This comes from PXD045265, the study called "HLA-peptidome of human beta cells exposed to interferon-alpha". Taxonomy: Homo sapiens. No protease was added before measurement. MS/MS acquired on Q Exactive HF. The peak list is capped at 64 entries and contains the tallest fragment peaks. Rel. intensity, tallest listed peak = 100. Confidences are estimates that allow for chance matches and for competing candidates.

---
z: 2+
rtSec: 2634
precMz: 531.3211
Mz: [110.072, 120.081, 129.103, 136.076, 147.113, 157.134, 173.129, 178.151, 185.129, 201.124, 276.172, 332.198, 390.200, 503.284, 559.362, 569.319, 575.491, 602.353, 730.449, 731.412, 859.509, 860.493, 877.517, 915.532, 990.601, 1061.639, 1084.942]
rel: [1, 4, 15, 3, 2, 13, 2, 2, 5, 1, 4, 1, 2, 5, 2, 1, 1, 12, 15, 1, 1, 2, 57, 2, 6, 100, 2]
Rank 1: AIFKVLNEK 99%
PTMs: none
Chemical formula: C50H84N12O13
Precursor error: -0.4 ppm
Share of listed intensity explained: 94%
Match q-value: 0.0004
Source protein: Nucleolar protein 58 (NOP58, Q9Y2X3)
Observed mass: 1060.628 Da
Residues whose order the peaks leave open: N7-E8
Peak identities: Imm-F = 120.081 | y1-H2O = 129.103 | y1 = 147.113 | a2 = 157.134 | b2 = 185.129 | int(FK) = 276.172 | b3 = 332.198 | y3 = 390.200 | y4 = 503.284 | b5 = 559.362 | y5 = 602.353 | y6 = 730.449 | y7-H2O = 859.509 | y7-NH3 = 860.493 | y7 = 877.517 | b8 = 915.532 | y8 = 990.601 | parent = 1061.639